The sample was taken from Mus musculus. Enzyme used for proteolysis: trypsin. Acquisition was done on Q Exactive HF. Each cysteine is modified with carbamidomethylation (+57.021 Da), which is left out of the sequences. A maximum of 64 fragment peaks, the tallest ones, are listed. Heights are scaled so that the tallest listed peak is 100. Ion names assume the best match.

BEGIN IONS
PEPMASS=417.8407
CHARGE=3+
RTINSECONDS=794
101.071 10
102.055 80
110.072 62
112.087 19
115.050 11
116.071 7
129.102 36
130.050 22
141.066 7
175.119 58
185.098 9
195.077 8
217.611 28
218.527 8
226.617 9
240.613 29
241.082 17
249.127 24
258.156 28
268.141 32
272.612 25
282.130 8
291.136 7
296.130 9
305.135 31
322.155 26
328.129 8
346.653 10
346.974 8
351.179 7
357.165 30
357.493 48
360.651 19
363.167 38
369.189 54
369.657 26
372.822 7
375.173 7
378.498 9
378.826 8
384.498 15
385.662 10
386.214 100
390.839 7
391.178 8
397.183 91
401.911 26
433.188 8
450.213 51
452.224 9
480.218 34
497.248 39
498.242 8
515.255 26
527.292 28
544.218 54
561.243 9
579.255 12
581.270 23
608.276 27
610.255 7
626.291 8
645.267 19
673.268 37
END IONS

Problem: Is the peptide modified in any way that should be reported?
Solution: Yes: cyclisation to pyroglutamate on the N-terminus, oxidation on M4 and oxidation on M8.

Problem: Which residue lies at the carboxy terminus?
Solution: Arginine, R.

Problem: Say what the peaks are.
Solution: y1 +R 175.119; y2 +M[+15.9949] 322.155; y3 +Q 450.213; y4 +E 579.255; b2 +[-17.0265]-QR 268.141; b3 +E 397.183; b4 +M[+15.9949] 544.218; b4 2+ 272.612; b5 +E 673.268; y2-CH4SO 258.156; y3-CH4SO 386.214; y3-NH3 433.188; y4-CH4SO 515.255; y4-H2O 561.243; b4-CH4SO 480.218; b5-H2O 2+ 328.129; a3 369.189; a5 645.267; imm. Q 101.071; imm. E 102.055; imm. R-NH3 112.087

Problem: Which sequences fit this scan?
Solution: [-17.0265]-QREM[+15.9949]EEQM[+15.9949]R
Confidence: 99%